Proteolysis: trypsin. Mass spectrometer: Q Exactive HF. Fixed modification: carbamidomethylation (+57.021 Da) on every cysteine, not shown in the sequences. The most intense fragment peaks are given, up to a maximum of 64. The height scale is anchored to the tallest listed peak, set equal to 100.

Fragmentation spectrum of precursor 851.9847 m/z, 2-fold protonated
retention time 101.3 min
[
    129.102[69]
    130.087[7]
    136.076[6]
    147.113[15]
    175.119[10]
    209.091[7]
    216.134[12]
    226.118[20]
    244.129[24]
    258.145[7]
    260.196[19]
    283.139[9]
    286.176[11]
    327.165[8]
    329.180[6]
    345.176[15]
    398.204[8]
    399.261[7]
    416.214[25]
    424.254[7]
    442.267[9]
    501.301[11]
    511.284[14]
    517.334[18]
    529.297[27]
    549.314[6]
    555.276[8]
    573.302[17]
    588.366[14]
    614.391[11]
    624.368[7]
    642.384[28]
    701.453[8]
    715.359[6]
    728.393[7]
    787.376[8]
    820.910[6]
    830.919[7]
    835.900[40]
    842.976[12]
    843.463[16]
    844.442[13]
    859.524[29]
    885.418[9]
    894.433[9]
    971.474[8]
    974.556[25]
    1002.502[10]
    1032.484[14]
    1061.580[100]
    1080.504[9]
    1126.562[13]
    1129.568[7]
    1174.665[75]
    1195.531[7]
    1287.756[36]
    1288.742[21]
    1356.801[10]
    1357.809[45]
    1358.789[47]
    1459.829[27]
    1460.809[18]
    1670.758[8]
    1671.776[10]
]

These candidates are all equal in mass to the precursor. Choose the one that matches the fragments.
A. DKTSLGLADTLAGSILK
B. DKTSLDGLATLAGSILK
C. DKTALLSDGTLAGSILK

Final answer: C, DKTALLSDGTLAGSILK.

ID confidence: 99%
Peak assignments:
y1+ 147.113
y2+ 260.196
y5+ 517.334
y6+ 588.366
y7+ 701.453
y9+ 859.524
y10+ 974.556
y11+ 1061.580
y12+ 1174.665
y13+ 1287.756
y14+ 1358.789
y15+ 1459.829
b2+ 244.129
b3+ 345.176
b4+ 416.214
b5+ 529.297
b6+ 642.384
b8+ 844.442
b10+ 1002.502
y1-H2O+ 129.102
y1-NH3+ 130.087
b2-H2O+ 226.118
b3-H2O+ 327.165
b4-H2O+ 398.204
b5-H2O+ 511.284
b6-H2O+ 624.368
a2+ 216.134
a5+ 501.301
a6+ 614.391
parent-H2O++ 842.976
parent-NH3++ 843.463
GSI internal 258.145
TAL internal 286.176
LAGS internal 329.180
TALL internal 399.261